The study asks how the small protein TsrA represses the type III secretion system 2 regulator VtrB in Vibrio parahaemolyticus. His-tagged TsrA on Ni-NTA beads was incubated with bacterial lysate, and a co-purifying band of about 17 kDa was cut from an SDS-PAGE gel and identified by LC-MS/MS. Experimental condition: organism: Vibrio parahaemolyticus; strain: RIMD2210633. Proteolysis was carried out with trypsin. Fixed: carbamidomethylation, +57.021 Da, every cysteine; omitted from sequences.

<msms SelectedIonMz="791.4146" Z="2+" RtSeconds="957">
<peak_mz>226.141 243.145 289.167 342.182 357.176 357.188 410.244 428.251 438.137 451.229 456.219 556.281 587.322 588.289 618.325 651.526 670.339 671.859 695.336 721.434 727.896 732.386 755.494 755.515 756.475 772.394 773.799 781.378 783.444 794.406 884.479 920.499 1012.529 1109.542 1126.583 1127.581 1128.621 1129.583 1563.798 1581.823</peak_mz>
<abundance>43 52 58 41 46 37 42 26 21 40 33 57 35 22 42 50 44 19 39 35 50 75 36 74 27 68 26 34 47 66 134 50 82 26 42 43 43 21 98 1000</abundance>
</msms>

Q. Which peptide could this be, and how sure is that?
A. EINVNQLTHLMNR 98%

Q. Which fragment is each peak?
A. 289.167 y2; 670.339 y5; 884.479 y7; 1012.529 y8; 1126.583 y9; 357.176 b3; 1109.542 y9-NH3; 794.406 b7-NH3; 1581.823 precursor; 1127.581 y9 isotope